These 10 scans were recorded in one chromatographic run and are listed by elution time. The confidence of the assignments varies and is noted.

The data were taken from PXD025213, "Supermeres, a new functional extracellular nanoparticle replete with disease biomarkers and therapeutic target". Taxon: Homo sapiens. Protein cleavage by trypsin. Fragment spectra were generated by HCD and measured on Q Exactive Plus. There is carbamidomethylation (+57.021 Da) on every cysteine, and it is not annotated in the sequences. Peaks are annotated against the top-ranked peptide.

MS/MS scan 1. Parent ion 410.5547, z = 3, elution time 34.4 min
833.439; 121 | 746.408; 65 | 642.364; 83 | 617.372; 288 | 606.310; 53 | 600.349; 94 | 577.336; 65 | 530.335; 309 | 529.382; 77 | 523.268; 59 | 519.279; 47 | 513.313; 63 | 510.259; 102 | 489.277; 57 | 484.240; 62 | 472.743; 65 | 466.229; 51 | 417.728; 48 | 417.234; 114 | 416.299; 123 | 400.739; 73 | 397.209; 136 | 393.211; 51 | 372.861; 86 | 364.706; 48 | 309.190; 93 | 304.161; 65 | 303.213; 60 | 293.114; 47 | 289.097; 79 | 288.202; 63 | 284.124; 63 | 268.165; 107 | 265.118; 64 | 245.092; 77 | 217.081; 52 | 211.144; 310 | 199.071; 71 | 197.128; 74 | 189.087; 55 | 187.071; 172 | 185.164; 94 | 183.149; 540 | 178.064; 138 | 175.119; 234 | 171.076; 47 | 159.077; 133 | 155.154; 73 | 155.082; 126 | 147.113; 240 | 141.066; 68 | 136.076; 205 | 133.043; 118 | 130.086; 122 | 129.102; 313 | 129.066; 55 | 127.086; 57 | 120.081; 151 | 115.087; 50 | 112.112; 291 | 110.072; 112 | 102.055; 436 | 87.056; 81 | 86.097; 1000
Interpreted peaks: 147.11: y1 +K | 303.21: y2 +R | 416.30: y3 +L | 530.34: y4 +N | 617.37: y5 +S | 309.19: y5^2 | 746.41: y6 +E | 833.44: y7 +S | 510.26: y9^2 +GE | 211.14: b2 +[+26.0157]-LA | 268.17: b3 +G | 397.21: b4 +E | 484.24: b5 +S | 129.10: y1-H2O | 130.09: y1-NH3 | 513.31: y4-NH3 | 600.35: y5-NH3 | 364.71: y6-H2O^2 | 472.74: y8-H2O^2 | 466.23: b5-H2O | 112.11: a1 | 183.15: a2 | 129.07: internal-AG | 159.08: internal-GE-CO | 187.07: internal-GE | 189.09: internal-ES-CO | 199.07: internal-ES-H2O | 217.08: internal-ES | 86.10: L/I immonium | 87.06: N immonium | 102.06: E immonium
What it could be:
#1 [+26.0157]-LAGESESNLRK (prob. 0.90)
PTMs: an acetaldehyde adduct on the N-terminus
Calculated mass: 1228.6412 Da
Organism: Homo sapiens
Order not fixed by the main ion series: L1-A2

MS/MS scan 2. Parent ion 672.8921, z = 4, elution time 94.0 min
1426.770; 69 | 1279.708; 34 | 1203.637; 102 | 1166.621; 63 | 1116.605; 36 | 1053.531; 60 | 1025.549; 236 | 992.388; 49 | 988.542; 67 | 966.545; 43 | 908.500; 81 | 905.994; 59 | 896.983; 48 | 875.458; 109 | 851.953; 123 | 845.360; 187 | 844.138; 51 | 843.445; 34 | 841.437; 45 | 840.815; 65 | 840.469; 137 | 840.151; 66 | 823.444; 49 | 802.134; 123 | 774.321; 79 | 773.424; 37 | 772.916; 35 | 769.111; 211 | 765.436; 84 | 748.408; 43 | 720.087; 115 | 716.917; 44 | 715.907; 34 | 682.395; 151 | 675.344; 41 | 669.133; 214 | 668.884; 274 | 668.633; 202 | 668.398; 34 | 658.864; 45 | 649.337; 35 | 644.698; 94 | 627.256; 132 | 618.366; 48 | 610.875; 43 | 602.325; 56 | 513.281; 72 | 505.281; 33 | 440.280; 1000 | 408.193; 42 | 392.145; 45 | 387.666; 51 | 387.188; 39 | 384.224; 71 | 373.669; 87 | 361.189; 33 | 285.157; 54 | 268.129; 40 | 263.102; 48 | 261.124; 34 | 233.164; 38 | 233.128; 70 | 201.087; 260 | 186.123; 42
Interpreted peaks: 440.28: y8^2 | 610.88: y11^2 +IID | 668.40: y12^2 +D | 716.92: y13^2 +P | 966.55: y18^2 | 644.70: y18^3 | 682.40: y19^3 +I | 720.09: y20^3 +I | 769.11: y21^3 +F | 802.13: y22^3 +V | 840.15: y23^3 +N | 285.16: b2 +[+42.0106]-KN | 384.22: b3 +V | 268.13: b2-NH3 | 513.28: b4-H2O | 896.98: b16-NH3^2 | 668.63: precursor-NH3^4 | 361.19: internal-NVF | 668.88: precursor-NH3^4+i | 669.13: precursor-NH3^4+2i
What it could be:
#1 [+42.0106]-KNVFIIGATNRPDIIDPAILRPGR (prob. 0.30)

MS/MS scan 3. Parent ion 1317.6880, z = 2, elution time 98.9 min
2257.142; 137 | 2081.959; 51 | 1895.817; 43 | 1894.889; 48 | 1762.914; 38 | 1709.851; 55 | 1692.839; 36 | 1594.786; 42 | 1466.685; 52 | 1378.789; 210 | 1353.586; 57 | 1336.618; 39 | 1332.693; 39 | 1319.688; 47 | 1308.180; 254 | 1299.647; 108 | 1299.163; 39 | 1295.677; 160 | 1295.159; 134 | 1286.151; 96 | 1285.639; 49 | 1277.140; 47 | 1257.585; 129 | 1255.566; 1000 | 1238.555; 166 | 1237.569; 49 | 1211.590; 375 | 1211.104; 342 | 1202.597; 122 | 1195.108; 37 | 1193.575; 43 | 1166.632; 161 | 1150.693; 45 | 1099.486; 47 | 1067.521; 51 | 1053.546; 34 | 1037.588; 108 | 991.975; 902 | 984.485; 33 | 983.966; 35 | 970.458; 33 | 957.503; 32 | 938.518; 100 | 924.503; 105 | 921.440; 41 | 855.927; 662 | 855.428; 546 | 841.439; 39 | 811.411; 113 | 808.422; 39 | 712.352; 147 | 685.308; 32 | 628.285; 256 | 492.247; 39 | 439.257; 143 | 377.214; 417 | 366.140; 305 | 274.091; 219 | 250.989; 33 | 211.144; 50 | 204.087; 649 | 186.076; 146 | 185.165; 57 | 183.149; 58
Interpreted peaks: 377.21: y3 +TTR | 492.25: y4 +D | 811.41: y6 +YR | 1255.57: y11 | 1709.85: y15 | 855.43: y15^2 | 991.98: y18^2 +TGD | 1211.10: y22^2 | 924.50: b9 | 1037.59: b10 +I | 1150.69: b11 +I | 1378.79: b13 +ID | 2257.14: b21 | 1237.57: y11-H2O | 1238.56: y11-NH3 | 1353.59: y12-NH3 | 1692.84: y15-NH3 | 1202.60: y22-NH3^2 | 185.17: a2 | 1308.18: precursor-H2O^2 | 183.15: internal-PL-CO | 211.14: internal-PL | 439.26: internal-PLLD | 855.93: y15^2+i
What it could be:
#1 LVPLLDTGDIIIDGGNSEYRDTTR as its M+1 isotope (prob. 0.90)
PTMs: none
Calculated mass: 2632.3344 Da
Organism: Homo sapiens
Order not fixed by the main ion series: L1-V2, P3-D6, T7-D9, I12-D13, G14-E18, Y19-R20, T22-R24

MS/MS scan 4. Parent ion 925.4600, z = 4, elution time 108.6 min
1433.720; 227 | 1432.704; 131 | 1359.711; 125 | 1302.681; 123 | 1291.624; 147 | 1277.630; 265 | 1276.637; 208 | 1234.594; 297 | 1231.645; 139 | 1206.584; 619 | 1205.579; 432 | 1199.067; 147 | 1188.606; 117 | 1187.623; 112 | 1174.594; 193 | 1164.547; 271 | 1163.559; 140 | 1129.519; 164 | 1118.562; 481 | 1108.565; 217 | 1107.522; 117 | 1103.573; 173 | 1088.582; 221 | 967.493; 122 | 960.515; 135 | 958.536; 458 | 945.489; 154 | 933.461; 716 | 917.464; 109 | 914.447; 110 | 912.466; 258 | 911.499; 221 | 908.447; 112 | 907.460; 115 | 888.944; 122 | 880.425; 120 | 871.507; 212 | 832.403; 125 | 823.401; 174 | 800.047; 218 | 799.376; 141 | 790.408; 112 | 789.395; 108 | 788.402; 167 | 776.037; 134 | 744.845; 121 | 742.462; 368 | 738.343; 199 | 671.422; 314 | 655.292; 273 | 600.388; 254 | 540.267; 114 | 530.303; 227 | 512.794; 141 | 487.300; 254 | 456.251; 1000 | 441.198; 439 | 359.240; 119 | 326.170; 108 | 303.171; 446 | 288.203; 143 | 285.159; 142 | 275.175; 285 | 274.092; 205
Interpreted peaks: 288.20: y2 +IR | 359.24: y3 +A | 487.30: y4 +Q | 600.39: y5 +L | 671.42: y6 +A | 742.46: y7 +A | 871.51: y8 +E | 958.54: y9 +S | 1118.56: y10 +C | 1231.65: y11 +L | 1302.68: y12 +A | 326.17: b3 +[+26.0157]-LAD | 441.20: b4 +D | 540.27: b5 +V | 655.29: b6 +D | 738.34: b21^3 | 1163.56: b22^2 +L | 776.04: b22^3 | 1199.07: b23^2 +A | 1234.59: b24^2 +A | 823.40: b24^3 | 914.45: b26^3 +LC | 1107.52: b10-NH3 | 1291.62: b12-H2O
What it could be:
#1 [+26.0157]-LADDVDLEQVANETHGHVGADLAALCSEAALQAIR (prob. 0.80)

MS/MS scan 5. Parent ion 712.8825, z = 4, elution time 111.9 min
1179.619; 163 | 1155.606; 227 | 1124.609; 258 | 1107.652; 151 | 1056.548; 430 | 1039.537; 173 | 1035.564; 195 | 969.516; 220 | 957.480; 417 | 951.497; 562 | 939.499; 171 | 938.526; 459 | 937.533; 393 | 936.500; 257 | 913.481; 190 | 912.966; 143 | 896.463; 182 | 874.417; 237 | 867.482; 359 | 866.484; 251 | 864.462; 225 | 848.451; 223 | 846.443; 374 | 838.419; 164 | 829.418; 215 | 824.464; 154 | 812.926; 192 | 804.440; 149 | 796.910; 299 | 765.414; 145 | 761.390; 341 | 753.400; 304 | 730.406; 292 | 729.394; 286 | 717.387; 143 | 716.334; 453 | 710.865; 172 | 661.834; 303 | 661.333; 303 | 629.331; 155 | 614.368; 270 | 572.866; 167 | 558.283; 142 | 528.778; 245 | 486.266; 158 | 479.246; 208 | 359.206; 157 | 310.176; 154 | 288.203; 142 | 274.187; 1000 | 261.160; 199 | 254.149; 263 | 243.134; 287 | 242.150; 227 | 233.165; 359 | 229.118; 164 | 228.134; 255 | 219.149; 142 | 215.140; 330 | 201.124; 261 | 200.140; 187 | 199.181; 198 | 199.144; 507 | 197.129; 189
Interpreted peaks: 274.19: y2 +VR | 486.27: y4 +PD | 614.37: y5 +K | 729.39: y6 +D | 661.33: y12^2 | 710.87: y13^2 +V | 761.39: y14^2 +T | 796.91: y15^2 +A | 846.44: y16^2 +V | 716.33: b6 | 829.42: b7 +I | 957.48: b8 +Q | 479.25: b8^2 | 1056.55: b9 +V | 528.78: b9^2 | 1155.61: b10 +V | 824.46: y7-H2O | 629.33: y12-CH4SO^2 | 936.50: y18-H2O^2 | 661.83: y12^2+i
What it could be:
#1 KWSANEIQVVVATVAFGM[+15.9949]GIDKPDVR as its M+2 isotope (prob. 0.99)
PTMs: oxidation on M18
Calculated mass: 2845.4796 Da
Organism: Homo sapiens
Order not fixed by the main ion series: K1-E6, A15-I20, P23-D24, V25-R26

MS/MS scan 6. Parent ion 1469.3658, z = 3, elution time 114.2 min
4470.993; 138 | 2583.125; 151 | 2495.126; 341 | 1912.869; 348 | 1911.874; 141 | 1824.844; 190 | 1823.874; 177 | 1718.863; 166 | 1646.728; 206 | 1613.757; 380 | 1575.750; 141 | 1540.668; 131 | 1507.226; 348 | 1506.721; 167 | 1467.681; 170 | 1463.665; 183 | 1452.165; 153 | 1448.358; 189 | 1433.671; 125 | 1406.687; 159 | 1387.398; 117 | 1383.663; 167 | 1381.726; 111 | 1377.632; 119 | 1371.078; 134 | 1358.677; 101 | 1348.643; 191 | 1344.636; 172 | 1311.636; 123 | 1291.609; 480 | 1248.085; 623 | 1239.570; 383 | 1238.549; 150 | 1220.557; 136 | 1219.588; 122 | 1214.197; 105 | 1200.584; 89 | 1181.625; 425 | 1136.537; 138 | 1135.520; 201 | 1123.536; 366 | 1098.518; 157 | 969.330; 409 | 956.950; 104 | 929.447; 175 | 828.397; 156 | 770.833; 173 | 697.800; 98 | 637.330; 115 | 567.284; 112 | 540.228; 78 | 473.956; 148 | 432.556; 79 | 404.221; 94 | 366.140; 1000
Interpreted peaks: 404.22: y3 +QTR | 567.28: y4 +Y | 828.40: y6 +FN | 929.45: y7 +T | 1123.54: y9 +GH | 1238.55: y10 +D | 1613.76: y13 +FLD | 1912.87: y16 +GEL | 956.95: y16^2 | 1135.52: y20^2 | 2495.13: y22 +PQ | 1248.09: y22^2 | 1291.61: y23^2 +S | 1383.66: y25^2 +AL | 1506.72: y27^2 +FV | 1718.86: y31^2 | 969.33: b8 | 1540.67: b13 | 770.83: b13^2 | 1823.87: b16 +VAL | 1220.56: y10-H2O | 1098.52: y19-NH3^2 | 1239.57: y22-NH3^2 | 1575.75: b29-NH3^2 | 1507.23: y27^2+i
What it could be:
#1 SSECM[+15.9949]KDDPITLFVALSPQGTAQGELFLDDGHTFNYQTR as its M+1 isotope (prob. 0.90)
PTMs: oxidation on M5
Calculated mass: 4404.0315 Da
Organism: Homo sapiens
Order not fixed by the main ion series: S1-D8, P9-L12, A15-L16, P18-Q19, G20-Q23, G24-L26, F27-D29, G31-H32, F34-N35, Q37-R39

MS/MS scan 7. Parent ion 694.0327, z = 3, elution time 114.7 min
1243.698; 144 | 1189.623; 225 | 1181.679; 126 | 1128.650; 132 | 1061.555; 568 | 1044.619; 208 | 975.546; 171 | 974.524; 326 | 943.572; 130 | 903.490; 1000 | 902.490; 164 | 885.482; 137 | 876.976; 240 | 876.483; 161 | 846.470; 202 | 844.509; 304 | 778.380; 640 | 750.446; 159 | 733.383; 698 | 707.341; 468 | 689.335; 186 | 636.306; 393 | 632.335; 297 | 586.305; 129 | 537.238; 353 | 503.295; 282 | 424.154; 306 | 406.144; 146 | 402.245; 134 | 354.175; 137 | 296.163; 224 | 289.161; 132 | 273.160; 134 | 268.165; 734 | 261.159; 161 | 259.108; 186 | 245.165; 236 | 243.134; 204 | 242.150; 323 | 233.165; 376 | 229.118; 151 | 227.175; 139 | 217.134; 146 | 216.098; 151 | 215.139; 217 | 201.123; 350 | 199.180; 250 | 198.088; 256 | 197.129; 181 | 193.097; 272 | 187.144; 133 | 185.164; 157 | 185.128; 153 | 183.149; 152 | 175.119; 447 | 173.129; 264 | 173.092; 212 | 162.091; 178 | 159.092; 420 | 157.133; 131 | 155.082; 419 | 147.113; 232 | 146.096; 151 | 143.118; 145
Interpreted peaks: 175.12: y1 +R | 289.16: y2 +N | 402.25: y3 +L | 503.30: y4 +T | 632.34: y5 +E | 733.38: y6 +T | 846.47: y7 +L | 903.49: y8 +G | 974.52: y9 +A | 1061.56: y10 +S | 1189.62: y11 +Q | 902.49: y17^2 | 424.15: b3 +[+42.0106]-FSM[+15.9949] | 537.24: b4 +L | 636.31: b5 +V | 707.34: b6 +A | 778.38: b7 +A | 885.48: y8-H2O | 586.31: y11-H2O^2 | 259.11: b2-H2O | 406.14: b3-H2O | 689.34: b6-H2O | 162.09: a1 | 157.13: internal-AI-CO | 185.13: internal-AI | 187.14: internal-LT-CO | 197.13: internal-LT-H2O | 198.09: internal-QS-H2O | 215.14: internal-LT | 216.10: internal-QS | 242.15: internal-IQ
What it could be:
#1 [+42.0106]-FSM[+15.9949]LVAAIQSAGLTETLNR (prob. 0.90)
PTMs: acetylation on the N-terminus and oxidation on M3
Calculated mass: 2079.0670 Da
Organism: Homo sapiens
Order not fixed by the main ion series: F1-S2

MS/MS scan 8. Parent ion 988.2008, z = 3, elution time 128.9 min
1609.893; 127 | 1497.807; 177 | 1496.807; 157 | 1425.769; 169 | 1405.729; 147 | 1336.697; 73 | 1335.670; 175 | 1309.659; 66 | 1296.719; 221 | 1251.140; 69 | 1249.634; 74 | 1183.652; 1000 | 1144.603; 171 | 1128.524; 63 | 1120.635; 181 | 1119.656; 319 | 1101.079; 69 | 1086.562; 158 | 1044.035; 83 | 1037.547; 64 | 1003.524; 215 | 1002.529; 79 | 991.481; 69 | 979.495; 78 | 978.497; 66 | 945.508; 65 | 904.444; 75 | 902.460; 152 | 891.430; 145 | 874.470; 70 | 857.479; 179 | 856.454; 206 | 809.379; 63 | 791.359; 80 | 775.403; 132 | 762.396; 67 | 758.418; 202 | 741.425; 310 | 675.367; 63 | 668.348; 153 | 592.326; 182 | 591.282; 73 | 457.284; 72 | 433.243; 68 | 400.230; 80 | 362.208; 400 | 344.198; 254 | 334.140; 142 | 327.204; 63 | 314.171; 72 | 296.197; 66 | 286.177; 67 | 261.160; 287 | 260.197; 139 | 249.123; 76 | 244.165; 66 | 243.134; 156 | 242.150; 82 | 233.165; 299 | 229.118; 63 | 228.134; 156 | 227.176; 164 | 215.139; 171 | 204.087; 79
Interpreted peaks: 260.20: y2 +LK | 902.46: y8 | 1183.65: y11 +PAI | 592.33: y11^2 | 1296.72: y12 +L | 1425.77: y13 +E | 1496.81: y14 +A | 1609.89: y15 +L | 1044.04: y20^2 | 261.16: b2 +LF | 362.21: b3 +T | 675.37: b6 +LAE | 762.40: b7 +S | 215.14: y4-NH3^2 | 978.50: y18-NH3^2 | 344.20: b3-H2O | 457.28: b4-H2O | 857.48: b8-H2O | 1249.63: b24-H2O^2 | 233.17: a2 | 228.13: internal-LGG | 243.13: internal-EL | 249.12: internal-FT | 286.18: internal-TLA | 314.17: internal-LAE | 334.14: internal-GFE | 433.24: internal-FTLA | 1497.81: y14+i
What it could be:
#1 LFTLAESLGGFESLAELPAIM[+15.9949]THASVLK as its M+1 isotope (prob. 0.90)
PTMs: oxidation on M21
Calculated mass: 2960.5569 Da
Organism: Homo sapiens
Order not fixed by the main ion series: L1-F2, L4-E6, G9-S13, P18-I20, M21-V26, L27-K28

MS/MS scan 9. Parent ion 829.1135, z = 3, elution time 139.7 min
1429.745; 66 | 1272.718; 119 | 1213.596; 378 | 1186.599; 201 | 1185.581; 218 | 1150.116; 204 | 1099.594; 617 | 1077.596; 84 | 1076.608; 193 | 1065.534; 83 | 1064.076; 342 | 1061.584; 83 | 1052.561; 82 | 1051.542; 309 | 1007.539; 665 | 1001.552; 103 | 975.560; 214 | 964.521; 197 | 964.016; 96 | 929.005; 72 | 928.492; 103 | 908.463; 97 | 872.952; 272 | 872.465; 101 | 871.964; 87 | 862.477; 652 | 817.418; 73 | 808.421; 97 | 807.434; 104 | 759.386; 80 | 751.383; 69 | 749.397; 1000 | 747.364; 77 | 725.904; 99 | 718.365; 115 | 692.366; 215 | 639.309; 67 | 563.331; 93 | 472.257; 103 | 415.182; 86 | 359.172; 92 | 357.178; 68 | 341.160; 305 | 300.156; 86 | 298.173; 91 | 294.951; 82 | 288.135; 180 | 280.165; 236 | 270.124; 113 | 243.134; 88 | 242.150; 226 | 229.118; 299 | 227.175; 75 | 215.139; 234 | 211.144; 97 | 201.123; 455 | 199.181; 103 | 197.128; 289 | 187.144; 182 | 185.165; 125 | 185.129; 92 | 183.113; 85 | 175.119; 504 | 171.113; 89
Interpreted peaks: no assignments
What it could be: no peptide assigned

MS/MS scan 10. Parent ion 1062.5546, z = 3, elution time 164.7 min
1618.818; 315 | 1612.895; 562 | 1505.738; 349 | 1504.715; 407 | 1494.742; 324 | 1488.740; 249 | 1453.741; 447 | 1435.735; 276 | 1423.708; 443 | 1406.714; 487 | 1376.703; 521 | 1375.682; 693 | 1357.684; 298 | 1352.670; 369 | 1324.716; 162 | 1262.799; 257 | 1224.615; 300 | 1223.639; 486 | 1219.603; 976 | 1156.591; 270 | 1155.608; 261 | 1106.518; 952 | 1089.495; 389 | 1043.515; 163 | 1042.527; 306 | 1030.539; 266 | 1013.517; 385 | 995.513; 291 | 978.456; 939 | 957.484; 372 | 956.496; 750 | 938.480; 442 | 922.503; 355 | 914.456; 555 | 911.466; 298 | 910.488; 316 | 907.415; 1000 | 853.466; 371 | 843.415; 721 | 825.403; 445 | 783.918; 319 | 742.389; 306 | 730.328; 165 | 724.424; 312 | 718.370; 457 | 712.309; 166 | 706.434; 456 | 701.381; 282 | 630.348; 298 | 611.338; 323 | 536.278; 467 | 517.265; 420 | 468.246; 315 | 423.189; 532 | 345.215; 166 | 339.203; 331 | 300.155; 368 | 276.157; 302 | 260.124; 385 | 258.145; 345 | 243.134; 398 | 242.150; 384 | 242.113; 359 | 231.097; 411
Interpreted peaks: 276.16: y2 +EK | 423.19: y3 +M[+15.9949] | 536.28: y4 +L | 907.42: y7 +DQQ | 978.46: y8 +A | 1106.52: y9 +Q | 1219.60: y10 +L | 1375.68: y12 +GV | 1504.72: y13 +E | 243.13: b2 +EL | 300.16: b3 +G | 730.33: b7 | 843.42: b8 +I | 956.50: b9 +L | 1013.52: b10 +G | 1223.64: b12 +PL | 1324.72: b13 +T | 1453.74: b14 +E | 258.15: y2-H2O | 260.12: y4-NH3^2 | 914.46: y8-CH4SO | 1089.50: y9-NH3 | 1155.61: y10-CH4SO | 1357.68: y12-H2O | 468.25: b5-H2O | 712.31: b7-H2O | 825.40: b8-H2O | 938.48: b9-H2O | 995.51: b10-H2O | 1435.74: b14-H2O | 231.10: internal-TE | 242.15: internal-LQ
What it could be:
#1 ELGSVDEILGPLTEILEGVLQADQQLM[+15.9949]EK as its M+2 isotope (prob. 0.99)
PTMs: oxidation on M27
Calculated mass: 3182.6268 Da
Organism: Homo sapiens
Order not fixed by the main ion series: E1-L2, S4-E7, P11-L12, G18-V19, D23-Q25, E28-K29